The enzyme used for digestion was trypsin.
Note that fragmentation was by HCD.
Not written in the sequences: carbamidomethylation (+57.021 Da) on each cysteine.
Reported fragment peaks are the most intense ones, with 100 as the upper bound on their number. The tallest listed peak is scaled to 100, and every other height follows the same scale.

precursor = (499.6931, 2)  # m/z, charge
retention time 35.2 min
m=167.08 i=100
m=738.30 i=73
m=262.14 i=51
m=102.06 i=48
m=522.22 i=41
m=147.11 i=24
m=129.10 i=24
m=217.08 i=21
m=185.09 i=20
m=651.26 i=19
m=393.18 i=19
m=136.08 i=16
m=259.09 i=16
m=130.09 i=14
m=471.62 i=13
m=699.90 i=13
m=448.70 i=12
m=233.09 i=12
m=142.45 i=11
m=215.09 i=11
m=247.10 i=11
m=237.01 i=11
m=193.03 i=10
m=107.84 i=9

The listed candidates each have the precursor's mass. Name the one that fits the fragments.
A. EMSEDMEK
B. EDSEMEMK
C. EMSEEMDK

EMSEEMDK, labeled C. Totals of matched b and y ions: 4 for A, 1 for B and 6 for C.

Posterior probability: 99%
Fragment matches:
102.06 → a1
129.10 → y1-H2O
130.09 → y1-NH3
147.11 → y1
217.08 → int. SE
233.09 → a2
259.09 → int. EE
262.14 → y2
393.18 → y3
522.22 → y4
651.26 → y5
738.30 → y6